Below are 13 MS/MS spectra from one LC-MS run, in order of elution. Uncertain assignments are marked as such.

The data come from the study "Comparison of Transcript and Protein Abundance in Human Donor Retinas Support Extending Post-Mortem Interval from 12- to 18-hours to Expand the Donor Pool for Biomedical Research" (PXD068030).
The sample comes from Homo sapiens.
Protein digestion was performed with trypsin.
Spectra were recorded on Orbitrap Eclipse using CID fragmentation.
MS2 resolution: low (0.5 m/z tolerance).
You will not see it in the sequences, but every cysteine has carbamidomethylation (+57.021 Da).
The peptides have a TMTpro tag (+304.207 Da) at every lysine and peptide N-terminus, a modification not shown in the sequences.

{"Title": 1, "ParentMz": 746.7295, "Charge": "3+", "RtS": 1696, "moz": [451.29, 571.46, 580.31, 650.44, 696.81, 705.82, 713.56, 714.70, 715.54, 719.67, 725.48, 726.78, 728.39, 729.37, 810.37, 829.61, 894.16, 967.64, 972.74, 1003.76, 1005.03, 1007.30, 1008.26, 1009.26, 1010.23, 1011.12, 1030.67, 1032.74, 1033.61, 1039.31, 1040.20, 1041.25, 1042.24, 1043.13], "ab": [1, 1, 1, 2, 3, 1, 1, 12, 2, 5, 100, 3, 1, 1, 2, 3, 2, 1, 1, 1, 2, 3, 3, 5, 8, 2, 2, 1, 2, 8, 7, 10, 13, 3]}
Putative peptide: M(ox)ENDESAKEEK - 0.90
Mods: oxidation on M1
Molecular formula: C75[13C]21H159N17[15N]6O34S
Mass error: -0.0 ppm
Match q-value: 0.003
Neutral mass: 2237.167 Da
Peak assignments:
- 650.44: y6 2+
- 714.70: y7 2+ +E
- 829.61: y9 2+ +ND
- 894.16: y10 2+ +E
- 810.37: b4

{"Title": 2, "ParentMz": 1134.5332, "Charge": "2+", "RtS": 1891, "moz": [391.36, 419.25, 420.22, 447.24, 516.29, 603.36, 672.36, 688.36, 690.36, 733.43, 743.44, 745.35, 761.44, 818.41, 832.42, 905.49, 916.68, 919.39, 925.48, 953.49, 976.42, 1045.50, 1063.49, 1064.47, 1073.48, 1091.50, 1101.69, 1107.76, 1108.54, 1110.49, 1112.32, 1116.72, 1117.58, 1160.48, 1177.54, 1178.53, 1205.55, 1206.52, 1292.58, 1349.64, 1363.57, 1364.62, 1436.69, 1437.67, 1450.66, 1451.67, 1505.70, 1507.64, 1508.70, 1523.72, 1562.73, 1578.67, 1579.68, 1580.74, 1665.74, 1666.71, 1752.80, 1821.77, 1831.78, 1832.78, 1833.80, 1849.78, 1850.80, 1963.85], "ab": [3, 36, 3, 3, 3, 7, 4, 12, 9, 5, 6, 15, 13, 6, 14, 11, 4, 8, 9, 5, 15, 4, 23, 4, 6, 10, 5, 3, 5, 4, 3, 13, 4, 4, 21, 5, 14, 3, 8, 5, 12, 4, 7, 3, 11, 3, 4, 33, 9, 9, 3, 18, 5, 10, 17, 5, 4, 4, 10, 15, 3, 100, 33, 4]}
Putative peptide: NPSSAGSWNSGSSGPGSTGNR - 0.99
Mods: only the fixed ones
Molecular formula: C85[13C]7H143N29[15N]2O36
Mass error: +1.4 ppm
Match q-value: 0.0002
Neutral mass: 2267.052 Da
Peak assignments:
- 447.24: y4
- 688.36: y7 +PGS
- 745.35: y8 +G
- 832.42: y9 +S
- 919.39: y10 +S
- 976.42: y11 +G
- 1063.49: y12 +S
- 1177.54: y13 +N
- 1363.57: y14 +W
- 1450.66: y15 +S
- 1507.64: y16 +G
- 1578.67: y17 +A
- 1665.74: y18 +S
- 1752.80: y19 +S
- 1849.78: y20 +P
- 925.48: y20 2+
- 419.25: b1 +N
- 603.36: b3 +PS
- 690.36: b4 +S
- 761.44: b5 +A
- 818.41: b6 +G
- 905.49: b7 +S
- 1091.50: b8 +W
- 1205.55: b9 +N
- 1292.58: b10 +S
- 1349.64: b11 +G
- 1436.69: b12 +S
- 1523.72: b13 +S
- 1580.74: b14 +G
- 1821.77: b17 +PGS
- 1045.50: y12-H2O
- 1160.48: y13-NH3
- 1831.78: y20-H2O
- 1832.78: y20-NH3
- 672.36: b4-H2O
- 743.44: b5-H2O
- 1073.48: b8-H2O
- 1505.70: b13-H2O
- 1562.73: b14-H2O
- 391.36: a1
- 733.43: a5
- 420.22: b1 M+1
- 1064.47: y12 M+1
- 1178.53: y13 M+1
- 1206.52: b9 M+1
- 1364.62: y14 M+1
- 1437.67: b12 M+1
- 1451.67: y15 M+1
- 1508.70: y16 M+1
- 1579.68: y17 M+1
- 1666.71: y18 M+1
- 1833.80: y20-NH3 M+1
- 1850.80: y20 M+1

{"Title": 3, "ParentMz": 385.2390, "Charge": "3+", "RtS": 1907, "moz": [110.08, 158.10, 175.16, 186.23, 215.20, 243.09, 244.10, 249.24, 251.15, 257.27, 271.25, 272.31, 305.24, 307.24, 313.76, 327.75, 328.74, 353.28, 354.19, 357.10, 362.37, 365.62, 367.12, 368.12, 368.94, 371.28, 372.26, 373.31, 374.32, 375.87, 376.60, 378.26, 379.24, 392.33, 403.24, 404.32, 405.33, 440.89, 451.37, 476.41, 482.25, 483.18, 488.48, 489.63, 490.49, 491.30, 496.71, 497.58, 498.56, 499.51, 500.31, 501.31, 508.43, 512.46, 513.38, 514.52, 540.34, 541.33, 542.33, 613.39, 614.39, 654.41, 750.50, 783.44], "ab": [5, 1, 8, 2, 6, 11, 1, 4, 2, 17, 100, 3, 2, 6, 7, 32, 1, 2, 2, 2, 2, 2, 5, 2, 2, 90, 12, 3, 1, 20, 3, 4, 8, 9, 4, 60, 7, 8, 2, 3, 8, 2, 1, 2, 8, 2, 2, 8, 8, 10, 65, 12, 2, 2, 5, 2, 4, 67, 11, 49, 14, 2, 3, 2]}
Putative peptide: VHLEPVR - 0.98
Mods: only the fixed ones
Molecular formula: C46[13C]7H89N13[15N]2O13
Mass error: +1.0 ppm
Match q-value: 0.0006
Neutral mass: 1152.695 Da
Peak assignments:
- 175.16: y1 +R
- 371.28: y3 +PV
- 500.31: y4 +E
- 613.39: y5 +L
- 307.24: y5 2+
- 750.50: y6 +H
- 375.87: y6 2+
- 404.32: b1 +V
- 541.33: b2 +H
- 271.25: b2 2+
- 327.75: b3 2+ +L
- 783.44: b4 +E
- 392.33: b4 2+
- 440.89: b5 2+ +P
- 490.49: b6 2+ +V
- 257.27: y2-NH3
- 353.28: y3-H2O
- 482.25: y4-H2O
- 513.38: a2
- 379.24: precursor-H2O 3+
- 110.08: Imm-H
- 372.26: y3 M+1
- 405.33: b1 M+1
- 483.18: y4-H2O M+1
- 501.31: y4 M+1
- 542.33: b2 M+1
- 614.39: y5 M+1

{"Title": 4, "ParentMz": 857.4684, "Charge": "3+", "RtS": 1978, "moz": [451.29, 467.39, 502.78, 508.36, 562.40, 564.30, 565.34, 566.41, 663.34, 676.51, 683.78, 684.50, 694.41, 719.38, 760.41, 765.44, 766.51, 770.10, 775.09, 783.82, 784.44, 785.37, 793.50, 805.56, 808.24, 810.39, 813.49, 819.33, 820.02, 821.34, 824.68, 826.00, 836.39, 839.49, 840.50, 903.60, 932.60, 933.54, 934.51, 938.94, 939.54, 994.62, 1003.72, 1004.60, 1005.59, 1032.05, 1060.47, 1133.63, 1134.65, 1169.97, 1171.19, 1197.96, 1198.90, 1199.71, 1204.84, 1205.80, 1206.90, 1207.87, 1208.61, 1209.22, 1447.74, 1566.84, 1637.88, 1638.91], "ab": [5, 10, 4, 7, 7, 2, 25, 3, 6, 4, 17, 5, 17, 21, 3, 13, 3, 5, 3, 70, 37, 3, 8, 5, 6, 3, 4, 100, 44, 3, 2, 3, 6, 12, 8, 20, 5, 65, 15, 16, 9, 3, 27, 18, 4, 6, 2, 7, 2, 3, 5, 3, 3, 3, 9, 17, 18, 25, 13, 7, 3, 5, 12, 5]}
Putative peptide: KEAGEGGEAEAPAAEGGK - 0.99
Mods: only the fixed ones
Molecular formula: C91[13C]21H183N23[15N]6O38
Mass error: +1.1 ppm
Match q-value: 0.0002
Neutral mass: 2569.383 Da
Peak assignments:
- 451.29: y1 +K
- 508.36: y2 +G
- 565.34: y3 +G
- 694.41: y4 +E
- 765.44: y5 +A
- 836.39: y6 +A
- 933.54: y7 +P
- 467.39: y7 2+
- 1004.60: y8 +A
- 502.78: y8 2+
- 1133.63: y9 +E
- 1204.84: y10 +A
- 1447.74: y13 +GGE
- 994.62: b4
- 562.40: b5 2+ +E
- 683.78: b8 2+ +GGE
- 719.38: b9 2+ +A
- 1566.84: b10 +E
- 783.82: b10 2+
- 1637.88: b11 +A
- 819.33: b11 2+
- 903.60: b13 2+ +PA
- 938.94: b14 2+ +A
- 1003.72: b15 2+ +E
- 1032.05: b16 2+ +G
- 1060.47: b17 2+ +G
- 566.41: y3 M+1
- 766.51: y5 M+1
- 934.51: y7 M+1
- 1005.59: y8 M+1
- 1134.65: y9 M+1
- 1638.91: b11 M+1

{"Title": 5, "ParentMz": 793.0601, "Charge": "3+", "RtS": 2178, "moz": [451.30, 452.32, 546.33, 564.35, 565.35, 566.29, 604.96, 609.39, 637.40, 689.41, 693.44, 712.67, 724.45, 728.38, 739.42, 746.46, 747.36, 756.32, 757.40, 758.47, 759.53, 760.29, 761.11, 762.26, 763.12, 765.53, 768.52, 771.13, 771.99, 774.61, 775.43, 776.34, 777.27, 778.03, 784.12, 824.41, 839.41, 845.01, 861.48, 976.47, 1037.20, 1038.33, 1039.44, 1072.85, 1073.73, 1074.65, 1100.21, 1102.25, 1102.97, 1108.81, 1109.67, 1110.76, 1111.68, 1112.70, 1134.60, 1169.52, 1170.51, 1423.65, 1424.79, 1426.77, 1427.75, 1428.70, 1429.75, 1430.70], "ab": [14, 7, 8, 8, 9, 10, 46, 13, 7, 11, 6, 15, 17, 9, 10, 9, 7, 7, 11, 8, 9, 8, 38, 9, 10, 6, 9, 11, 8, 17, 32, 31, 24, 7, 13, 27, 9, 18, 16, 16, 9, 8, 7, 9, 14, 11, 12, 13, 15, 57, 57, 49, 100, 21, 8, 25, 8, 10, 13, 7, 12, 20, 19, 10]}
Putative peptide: SMSVDETDKSPCEAGR - 0.99
Mods: only the fixed ones
Molecular formula: C84[13C]14H163N23[15N]4O36S2
Mass error: +1.6 ppm
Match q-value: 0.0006
Neutral mass: 2376.158 Da
Peak assignments:
- 689.41: y6
- 604.96: y8 2+ +KS
- 1424.79: y10 +TD
- 824.41: b5
- 1169.52: b8 +ETD
- 845.01: b10 2+ +KS
- 1073.73: b14 2+
- 1102.25: b15 2+ +G
- 1170.51: b8 M+1

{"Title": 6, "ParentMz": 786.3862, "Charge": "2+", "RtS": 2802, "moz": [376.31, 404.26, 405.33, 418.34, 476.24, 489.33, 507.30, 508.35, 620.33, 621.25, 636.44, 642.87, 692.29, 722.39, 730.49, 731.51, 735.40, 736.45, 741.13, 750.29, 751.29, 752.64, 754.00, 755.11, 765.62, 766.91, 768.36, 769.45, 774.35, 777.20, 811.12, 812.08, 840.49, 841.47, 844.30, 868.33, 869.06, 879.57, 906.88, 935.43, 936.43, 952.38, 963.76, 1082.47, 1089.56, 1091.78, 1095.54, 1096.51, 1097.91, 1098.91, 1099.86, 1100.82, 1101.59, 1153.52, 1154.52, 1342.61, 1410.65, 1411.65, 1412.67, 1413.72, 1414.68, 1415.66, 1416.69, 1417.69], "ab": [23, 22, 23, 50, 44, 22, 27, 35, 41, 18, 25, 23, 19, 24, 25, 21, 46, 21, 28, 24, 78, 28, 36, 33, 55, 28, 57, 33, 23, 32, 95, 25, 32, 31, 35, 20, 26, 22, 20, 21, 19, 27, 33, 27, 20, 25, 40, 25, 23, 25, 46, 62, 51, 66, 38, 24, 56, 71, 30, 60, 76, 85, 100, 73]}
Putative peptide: SVENCVCIMR - 0.60
Neutral mass: 1570.758 Da
Peak assignments:
- 952.38: y7
- 620.33: b3 +SVE
- 1153.52: b7
- 935.43: y7-NH3
- 777.20: precursor-H2O 2+
- 621.25: b3 M+1
- 1154.52: b7 M+1

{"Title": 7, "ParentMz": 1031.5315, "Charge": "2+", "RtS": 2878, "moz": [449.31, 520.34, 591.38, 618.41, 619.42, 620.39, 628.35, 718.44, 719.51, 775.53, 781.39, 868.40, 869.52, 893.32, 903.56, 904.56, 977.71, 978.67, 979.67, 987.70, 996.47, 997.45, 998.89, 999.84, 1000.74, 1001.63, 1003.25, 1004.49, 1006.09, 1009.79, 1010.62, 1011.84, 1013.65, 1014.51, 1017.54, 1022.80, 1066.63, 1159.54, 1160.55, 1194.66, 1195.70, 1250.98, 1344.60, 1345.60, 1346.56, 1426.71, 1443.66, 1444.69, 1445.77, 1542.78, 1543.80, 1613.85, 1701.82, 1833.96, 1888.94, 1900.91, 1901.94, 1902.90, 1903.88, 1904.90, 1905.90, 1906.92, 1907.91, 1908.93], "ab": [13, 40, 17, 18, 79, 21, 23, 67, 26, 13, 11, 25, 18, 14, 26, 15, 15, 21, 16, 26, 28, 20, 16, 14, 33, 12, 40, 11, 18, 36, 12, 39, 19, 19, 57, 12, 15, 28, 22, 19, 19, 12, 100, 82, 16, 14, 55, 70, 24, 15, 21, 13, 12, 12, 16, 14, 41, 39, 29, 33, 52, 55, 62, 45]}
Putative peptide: GSAVVGQYQSYSEQVR - 0.99
Mods: only the fixed ones
Molecular formula: C83[13C]7H141N23[15N]2O30
Mass error: +1.6 ppm
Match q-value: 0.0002
Neutral mass: 2061.048 Da
Peak assignments:
- 618.41: y5
- 781.39: y6 +Y
- 868.40: y7 +S
- 996.47: y8 +Q
- 1159.54: y9 +Y
- 1344.60: y11 +GQ
- 1443.66: y12 +V
- 1542.78: y13 +V
- 1613.85: y14 +A
- 449.31: b2 +GS
- 520.34: b3 +A
- 619.42: b4 +V
- 718.44: b5 +V
- 775.53: b6 +G
- 903.56: b7 +Q
- 1066.63: b8 +Y
- 1194.66: b9 +Q
- 1444.69: b11 +SY
- 1426.71: b11-H2O
- 591.38: a4
- 1022.80: precursor-H2O 2+
- 620.39: b4 M+1
- 719.51: b5 M+1
- 904.56: b7 M+1
- 997.45: y8 M+1
- 1160.55: y9 M+1
- 1195.70: b9 M+1
- 1345.60: y11 M+1
- 1445.77: b11 M+1

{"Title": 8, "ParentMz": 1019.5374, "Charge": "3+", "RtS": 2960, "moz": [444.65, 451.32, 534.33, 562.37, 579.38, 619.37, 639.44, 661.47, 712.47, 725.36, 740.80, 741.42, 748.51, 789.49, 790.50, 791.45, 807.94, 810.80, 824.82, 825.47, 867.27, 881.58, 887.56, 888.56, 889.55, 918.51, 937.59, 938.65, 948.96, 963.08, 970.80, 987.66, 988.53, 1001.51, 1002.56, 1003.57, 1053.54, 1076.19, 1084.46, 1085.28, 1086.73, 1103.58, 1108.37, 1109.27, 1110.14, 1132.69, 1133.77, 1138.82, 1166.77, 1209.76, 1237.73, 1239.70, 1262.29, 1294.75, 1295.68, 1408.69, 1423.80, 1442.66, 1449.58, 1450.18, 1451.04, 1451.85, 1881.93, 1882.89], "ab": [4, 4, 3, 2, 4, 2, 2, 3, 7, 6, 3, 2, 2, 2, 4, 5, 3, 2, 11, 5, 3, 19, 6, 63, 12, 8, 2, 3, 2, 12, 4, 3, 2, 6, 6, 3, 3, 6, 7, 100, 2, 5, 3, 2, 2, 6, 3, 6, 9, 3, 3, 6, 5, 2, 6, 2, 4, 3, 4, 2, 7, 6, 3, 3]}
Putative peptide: NDKEAAGEGPALYEDPPDQK - 0.99
Mods: only the fixed ones
Molecular formula: C115[13C]21H213N27[15N]6O45
Mass error: -0.5 ppm
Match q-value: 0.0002
Neutral mass: 3055.590 Da
Peak assignments:
- 451.32: y1 +K
- 579.38: y2 +Q
- 791.45: y4 +PD
- 888.56: y5 +P
- 1132.69: y7 +ED
- 1295.68: y8 +Y
- 1408.69: y9 +L
- 1262.29: y18 2+
- 534.33: b2 +ND
- 1166.77: b5 +KEA
- 1237.73: b6 +A
- 619.37: b6 2+
- 1294.75: b7 +G
- 1423.80: b8 +E
- 712.47: b8 2+
- 824.82: b11 2+ +GPA
- 881.58: b12 2+ +L
- 963.08: b13 2+ +Y
- 1085.28: b15 2+ +ED
- 1239.70: b18 2+ +PPD
- 562.37: y2-NH3
- 1076.19: b15-H2O 2+
- 938.65: a3
- 1209.76: a6
- 889.55: y5 M+1

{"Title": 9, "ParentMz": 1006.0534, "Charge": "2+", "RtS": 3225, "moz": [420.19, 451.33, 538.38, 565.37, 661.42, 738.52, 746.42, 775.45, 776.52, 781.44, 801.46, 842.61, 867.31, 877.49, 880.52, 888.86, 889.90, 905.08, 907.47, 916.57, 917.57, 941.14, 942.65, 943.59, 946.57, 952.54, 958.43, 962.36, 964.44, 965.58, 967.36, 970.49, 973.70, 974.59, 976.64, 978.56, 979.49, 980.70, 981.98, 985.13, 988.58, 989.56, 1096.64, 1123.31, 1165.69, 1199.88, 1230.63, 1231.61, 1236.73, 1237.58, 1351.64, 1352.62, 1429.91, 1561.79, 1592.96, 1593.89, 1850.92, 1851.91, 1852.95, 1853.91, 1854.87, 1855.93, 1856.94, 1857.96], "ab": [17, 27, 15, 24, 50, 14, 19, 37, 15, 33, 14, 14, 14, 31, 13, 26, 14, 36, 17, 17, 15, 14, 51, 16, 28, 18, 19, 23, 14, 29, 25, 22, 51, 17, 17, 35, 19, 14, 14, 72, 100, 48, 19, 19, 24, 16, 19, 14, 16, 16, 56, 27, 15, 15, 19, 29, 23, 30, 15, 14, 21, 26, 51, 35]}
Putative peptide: DGQAVLENVSEGGK - 0.90
Mods: only the fixed ones
Molecular formula: C73[13C]14H145N19[15N]4O30
Mass error: +2.2 ppm
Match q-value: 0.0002
Neutral mass: 2010.092 Da
Peak assignments:
- 451.33: y1 +K
- 565.37: y3 +GG
- 781.44: y5 +SE
- 880.52: y6 +V
- 1236.73: y9 +LEN
- 420.19: b1 +D
- 775.45: b5
- 1230.63: b9
- 976.64: y7-H2O
- 776.52: b5 M+1
- 1231.61: b9 M+1

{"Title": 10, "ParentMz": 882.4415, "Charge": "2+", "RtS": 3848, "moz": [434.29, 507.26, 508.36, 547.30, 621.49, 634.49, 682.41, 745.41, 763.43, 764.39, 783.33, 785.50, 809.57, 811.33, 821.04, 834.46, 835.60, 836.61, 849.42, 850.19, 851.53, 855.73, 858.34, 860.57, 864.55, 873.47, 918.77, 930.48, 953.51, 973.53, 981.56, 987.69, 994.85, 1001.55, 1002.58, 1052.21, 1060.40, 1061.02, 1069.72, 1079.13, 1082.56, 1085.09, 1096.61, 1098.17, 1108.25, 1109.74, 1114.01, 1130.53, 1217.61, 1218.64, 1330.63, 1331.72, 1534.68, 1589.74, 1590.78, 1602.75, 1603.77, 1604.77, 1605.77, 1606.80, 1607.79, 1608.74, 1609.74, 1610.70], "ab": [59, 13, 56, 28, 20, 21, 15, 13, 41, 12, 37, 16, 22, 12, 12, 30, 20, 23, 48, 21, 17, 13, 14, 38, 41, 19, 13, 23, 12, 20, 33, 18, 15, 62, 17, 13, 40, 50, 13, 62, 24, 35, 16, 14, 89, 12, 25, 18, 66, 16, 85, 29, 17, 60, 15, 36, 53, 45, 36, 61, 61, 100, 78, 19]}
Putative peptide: EISEAFTSTGFDR - 0.99
Mods: only the fixed ones
Molecular formula: C71[13C]7H119N17[15N]2O27
Mass error: -0.8 ppm
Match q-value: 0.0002
Neutral mass: 1762.868 Da
Peak assignments:
- 682.41: y6
- 783.33: y7 +T
- 930.48: y8 +F
- 1001.55: y9 +A
- 1130.53: y10 +E
- 1217.61: y11 +S
- 1330.63: y12 +I
- 434.29: b1 +E
- 547.30: b2 +I
- 634.49: b3 +S
- 763.43: b4 +E
- 834.46: b5 +A
- 981.56: b6 +F
- 1082.56: b7 +T
- 1589.74: b12
- 745.41: b4-H2O
- 953.51: a6
- 873.47: precursor-H2O 2+
- 764.39: b4 M+1
- 835.60: b5 M+1
- 1002.58: y9 M+1
- 1218.64: y11 M+1
- 1331.72: y12 M+1
- 1590.78: b12 M+1

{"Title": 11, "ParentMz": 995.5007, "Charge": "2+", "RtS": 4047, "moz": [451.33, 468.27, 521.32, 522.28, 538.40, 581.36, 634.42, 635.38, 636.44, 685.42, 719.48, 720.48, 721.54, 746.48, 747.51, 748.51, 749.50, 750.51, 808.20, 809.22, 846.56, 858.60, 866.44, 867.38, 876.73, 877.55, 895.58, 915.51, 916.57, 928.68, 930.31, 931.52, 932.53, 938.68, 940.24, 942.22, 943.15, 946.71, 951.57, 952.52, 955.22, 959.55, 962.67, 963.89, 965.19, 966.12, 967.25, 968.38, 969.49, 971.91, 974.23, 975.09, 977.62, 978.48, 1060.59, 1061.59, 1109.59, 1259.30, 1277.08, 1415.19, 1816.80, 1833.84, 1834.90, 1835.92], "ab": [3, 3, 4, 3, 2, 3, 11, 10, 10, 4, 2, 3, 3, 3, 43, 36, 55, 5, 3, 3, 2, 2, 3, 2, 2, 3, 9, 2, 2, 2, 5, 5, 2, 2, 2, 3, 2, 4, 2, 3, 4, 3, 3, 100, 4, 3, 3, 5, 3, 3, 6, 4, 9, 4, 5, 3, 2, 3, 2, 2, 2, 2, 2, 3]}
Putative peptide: YLM(ox)SDENAPVFLDR - 0.65
Neutral mass: 1988.987 Da
Peak assignments:
- 746.48: y6
- 931.52: y8 +NA
- 1060.59: y9 +E
- 468.27: b1 +Y
- 581.36: b2 +L
- 930.31: b5 +M(ox)SD
- 932.53: y8 M+1
- 1061.59: y9 M+1

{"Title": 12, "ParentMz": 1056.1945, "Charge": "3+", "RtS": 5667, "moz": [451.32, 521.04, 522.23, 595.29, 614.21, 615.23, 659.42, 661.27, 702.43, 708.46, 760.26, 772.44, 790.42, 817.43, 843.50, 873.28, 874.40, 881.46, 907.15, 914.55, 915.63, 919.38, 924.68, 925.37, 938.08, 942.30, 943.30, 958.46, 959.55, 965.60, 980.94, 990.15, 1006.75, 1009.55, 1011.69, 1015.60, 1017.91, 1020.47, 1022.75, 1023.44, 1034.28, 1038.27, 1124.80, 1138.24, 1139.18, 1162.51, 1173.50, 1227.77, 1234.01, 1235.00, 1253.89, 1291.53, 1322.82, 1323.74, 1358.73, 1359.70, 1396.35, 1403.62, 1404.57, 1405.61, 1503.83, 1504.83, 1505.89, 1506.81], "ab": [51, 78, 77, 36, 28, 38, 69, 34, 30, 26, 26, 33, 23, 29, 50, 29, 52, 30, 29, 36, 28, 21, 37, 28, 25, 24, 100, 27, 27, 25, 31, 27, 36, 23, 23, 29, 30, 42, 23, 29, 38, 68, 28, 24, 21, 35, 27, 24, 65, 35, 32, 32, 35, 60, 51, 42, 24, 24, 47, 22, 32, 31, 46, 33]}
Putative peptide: GSPDEENEEIEDLSDAAFAALHAK - 0.99
Mods: only the fixed ones
Molecular formula: C124[13C]14H214N30[15N]4O50
Mass error: +0.6 ppm
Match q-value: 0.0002
Neutral mass: 3165.562 Da
Peak assignments:
- 451.32: y1 +K
- 659.42: y3 +HA
- 772.44: y4 +L
- 843.50: y5 +A
- 914.55: y6 +A
- 760.26: y12 2+
- 817.43: y13 2+ +D
- 1124.80: y18 2+
- 1253.89: y20 2+ +EE
- 874.40: y21 3+ +D
- 1403.62: y23 2+ +SP
- 661.27: b4
- 790.42: b5 +E
- 919.38: b6 +E
- 1291.53: b9 +NEE
- 1404.57: b10 +I
- 881.46: b13 2+ +EDL
- 925.37: b14 2+ +S
- 1017.91: b16 2+ +DA
- 1358.73: b23 2+
- 1162.51: b8 or b19 2+
- 1405.61: b10 M+1

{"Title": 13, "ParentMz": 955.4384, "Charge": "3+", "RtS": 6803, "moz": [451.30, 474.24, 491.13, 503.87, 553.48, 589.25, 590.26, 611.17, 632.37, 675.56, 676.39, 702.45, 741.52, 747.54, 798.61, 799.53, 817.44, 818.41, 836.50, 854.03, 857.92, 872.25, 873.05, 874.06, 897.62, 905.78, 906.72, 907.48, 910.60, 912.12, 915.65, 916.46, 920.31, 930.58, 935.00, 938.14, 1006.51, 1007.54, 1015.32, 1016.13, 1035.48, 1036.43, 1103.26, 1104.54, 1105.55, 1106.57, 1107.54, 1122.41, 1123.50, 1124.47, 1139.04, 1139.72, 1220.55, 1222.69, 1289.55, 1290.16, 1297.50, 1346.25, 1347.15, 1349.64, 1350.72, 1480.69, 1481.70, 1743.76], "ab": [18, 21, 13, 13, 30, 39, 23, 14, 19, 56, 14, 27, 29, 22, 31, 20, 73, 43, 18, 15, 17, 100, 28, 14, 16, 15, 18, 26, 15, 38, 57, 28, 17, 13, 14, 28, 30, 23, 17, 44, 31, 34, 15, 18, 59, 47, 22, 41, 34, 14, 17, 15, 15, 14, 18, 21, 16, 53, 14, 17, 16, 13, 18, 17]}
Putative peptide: DVLDCVVDEMDFSSMDLDDALR - 0.99
Mods: only the fixed ones
Molecular formula: C113[13C]7H191N27[15N]2O45S3
Mass error: +1.6 ppm
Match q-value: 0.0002
Neutral mass: 2863.293 Da
Peak assignments:
- 474.24: y4
- 589.25: y5 +D
- 702.45: y6 +L
- 817.44: y7 +D
- 1035.48: y9 +SM
- 1122.41: y10 +S
- 632.37: b3 +DVL
- 747.54: b4 +D
- 907.48: b5 +C
- 1006.51: b6 +V
- 503.87: b6 2+
- 1105.55: b7 +V
- 1220.55: b8 +D
- 1349.64: b9 +E
- 675.56: b9 2+
- 1480.69: b10 +M
- 798.61: b11 2+ +D
- 872.25: b12 2+ +F
- 915.65: b13 2+ +S
- 1289.55: b20 2+
- 1104.54: y10-H2O
- 818.41: y7 M+1
- 1007.54: b6 M+1
- 1106.57: b7 M+1
- 1123.50: y10 M+1
- 1350.72: b9 M+1